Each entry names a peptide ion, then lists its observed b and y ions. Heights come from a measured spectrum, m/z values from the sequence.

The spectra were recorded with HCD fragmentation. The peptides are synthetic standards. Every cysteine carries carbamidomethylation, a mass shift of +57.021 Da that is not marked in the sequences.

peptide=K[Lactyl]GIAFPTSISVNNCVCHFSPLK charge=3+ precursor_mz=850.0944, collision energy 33
	147.113(86) (y1)
	258.145(582) (b2)
	260.197(32) (y2)
	357.250(258) (y3)
	371.229(999) (b3)
	442.266(235) (b4)
	444.282(229) (y4)
	589.334(99) (b5)
	591.350(115) (y5)
	728.409(112) (y6)
	874.467(28) (b8)
	980.474(24) (y17²⁺)
	987.508(28) (y8)
	1261.582(112) (y10)
	1375.625(193) (y11)

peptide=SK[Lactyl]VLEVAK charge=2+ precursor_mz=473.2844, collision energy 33
	147.113(178) (y1)
	218.150(334) (y2)
	288.155(615) (b2)
	315.179(2) (b5²⁺)
	317.218(284) (y3)
	387.224(209) (b3)
	400.232(5) (b7²⁺)
	429.768(69) (y7²⁺)
	446.261(207) (y4)
	500.308(29) (b4)
	559.345(475) (y5)
	629.350(31) (b5)
	658.413(999) (y6)
	728.419(7) (b6)
	858.529(45) (y7)

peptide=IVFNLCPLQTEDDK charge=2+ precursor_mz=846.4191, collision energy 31
	147.113(112) (y1)
	213.160(521) (b2)
	262.140(104) (y2)
	360.228(104) (b3)
	377.167(109) (y3)
	473.230(40) (y8²⁺)
	474.271(161) (b4)
	506.209(93) (y4)
	553.245(36) (y9²⁺)
	587.355(130) (b5)
	607.257(204) (y5)
	609.787(7) (y10²⁺)
	666.809(23) (y11²⁺)
	735.316(139) (y6)
	740.343(11) (y12²⁺)
	747.386(25) (b6)
	789.877(13) (y13²⁺)
	848.400(70) (y7)
	945.452(999) (y8)
	1105.483(478) (y9)
	1218.567(131) (y10)
	1332.610(116) (y11)
	1479.678(102) (y12)
	1578.747(19) (y13)

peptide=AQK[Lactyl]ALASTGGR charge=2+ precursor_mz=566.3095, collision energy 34
	175.119(186) (y1)
	200.103(214) (b2)
	232.140(23) (y2)
	289.162(50) (y3)
	390.210(77) (y4)
	400.219(366) (b3)
	422.232(8) (b8²⁺)
	466.762(56) (y9²⁺)
	471.256(105) (b4)
	477.242(305) (y5)
	530.791(11) (y10²⁺)
	548.279(597) (y6)
	584.340(22) (b5)
	661.363(696) (y7)
	732.400(999) (y8)
	742.409(29) (b7)
	843.457(28) (b8)
	932.516(889) (y9)

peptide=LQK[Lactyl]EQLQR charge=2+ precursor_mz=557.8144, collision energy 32
	175.119(213) (y1)
	242.150(380) (b2)
	303.178(175) (y2)
	416.262(148) (y3)
	437.243(74) (y6²⁺)
	442.266(134) (b3)
	501.272(77) (y7²⁺)
	544.320(248) (y4)
	571.309(29) (b4)
	673.363(498) (y5)
	699.367(21) (b5)
	812.451(12) (b6)
	873.479(999) (y6)
	1001.537(75) (y7)

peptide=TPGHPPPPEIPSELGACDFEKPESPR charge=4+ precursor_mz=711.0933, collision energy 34
	175.119(174) (y1)
	199.108(44) (b2)
	272.172(67) (y2)
	293.153(33) (y5²⁺)
	294.150(28) (b6²⁺)
	342.677(172) (b7²⁺)
	359.204(162) (y3)
	391.203(55) (b8²⁺)
	393.188(113) (b4)
	455.725(165) (b9²⁺)
	490.241(70) (b5)
	495.256(37) (y8²⁺)
	512.267(33) (b10²⁺)
	585.299(758) (y5)
	587.294(93) (b6)
	606.949(193) (y16³⁺)
	632.785(88) (y10²⁺)
	668.304(76) (y11²⁺)
	684.346(33) (b7)
	696.814(440) (y12²⁺)
	713.394(198) (y6)
	753.356(291) (y13²⁺)
	817.878(118) (y14²⁺)
	842.437(102) (y7)
	861.394(342) (y15²⁺)
	909.920(539) (y16²⁺)
	910.442(999) (b9)
	966.462(43) (y17²⁺)
	989.505(158) (y8)
	1023.526(382) (b10)
	1104.532(129) (y9)
	1264.563(175) (y10)
	1335.600(58) (y11)
	1392.621(198) (y12)
	1505.705(46) (y13)

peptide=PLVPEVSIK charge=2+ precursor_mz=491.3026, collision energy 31
	147.113(233) (y1)
	211.144(999) (b2)
	260.197(67) (y2)
	310.213(161) (b3)
	336.700(21) (y6²⁺)
	347.229(86) (y3)
	446.297(55) (y4)
	536.308(32) (b5)
	575.340(11) (y5)
	672.393(779) (y6)
	722.408(29) (b7)
	771.461(361) (y7)
	884.545(90) (y8)

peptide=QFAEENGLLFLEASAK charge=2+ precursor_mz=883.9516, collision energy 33
	147.113(264) (y1)
	218.150(236) (y2)
	276.134(574) (b2)
	305.182(529) (y3)
	347.171(515) (b3)
	376.219(822) (y4)
	476.214(83) (b4)
	505.262(630) (y5)
	605.257(38) (b5)
	618.346(654) (y6)
	765.414(999) (y7)
	776.321(22) (b7)
	878.498(847) (y8)
	991.582(174) (y9)
	1048.604(589) (y10)
	1162.647(549) (y11)
	1291.689(448) (y12)
	1420.732(235) (y13)
	1491.769(434) (y14)
	1638.837(37) (y15)